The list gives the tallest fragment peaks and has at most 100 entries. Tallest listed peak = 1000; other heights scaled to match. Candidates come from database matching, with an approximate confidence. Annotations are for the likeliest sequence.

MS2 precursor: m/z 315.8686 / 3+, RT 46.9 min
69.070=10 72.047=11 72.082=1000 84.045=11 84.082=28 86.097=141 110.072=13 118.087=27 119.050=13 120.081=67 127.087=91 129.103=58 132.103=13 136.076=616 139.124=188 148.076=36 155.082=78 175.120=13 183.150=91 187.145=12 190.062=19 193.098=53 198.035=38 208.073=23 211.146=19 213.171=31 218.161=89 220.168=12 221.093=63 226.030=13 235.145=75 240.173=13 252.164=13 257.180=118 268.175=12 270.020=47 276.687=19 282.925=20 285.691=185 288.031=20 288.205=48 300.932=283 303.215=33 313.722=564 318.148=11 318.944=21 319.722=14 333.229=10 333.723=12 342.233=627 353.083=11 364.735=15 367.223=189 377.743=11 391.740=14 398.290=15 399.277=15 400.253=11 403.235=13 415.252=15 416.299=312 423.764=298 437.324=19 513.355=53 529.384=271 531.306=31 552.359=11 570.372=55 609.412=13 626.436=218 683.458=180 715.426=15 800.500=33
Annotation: 132.103: y1+ +I; 288.205: y2+ +R; 416.299: y3+ +K; 529.384: y4+ +I; 626.436: y5+ +P; 313.722: y5++; 683.458: y6+ +G; 342.233: y6++; 423.764: y7++ +Y; 398.290: y3-H2O+; 399.277: y3-NH3+; 609.412: y5-NH3+; 333.723: y6-NH3++; 415.252: y7-NH3++; 235.145: a2+; 127.087: int GP-CO; 155.082: int GP; 183.150: int PI-CO; 193.098: int YG-CO; 211.146: int PI; 221.093: int YG; 318.148: int YGP; 72.082: immonium V; 84.082: immonium K-NH3; 86.097: immonium L/I; 136.076: immonium Y
Call: VYGPIKRI, 0.99
Formula: C45H76N12O10
Calculated mass: 944.5807 Da
Share of listed intensity explained: 71%
Protein: U1 small nuclear ribonucleoprotein 70 kDa (SNRNP70, P08621)
Species: Homo sapiens
Precursor neutral mass: 944.584 Da
Residues the ladder does not order: none

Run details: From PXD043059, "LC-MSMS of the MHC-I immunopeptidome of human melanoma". Sampled organism(s): Homo sapiens. The sample: extract: MHC class I immunoprecipitated peptides. Digestion enzyme: none used. Instrument used: orbitrap.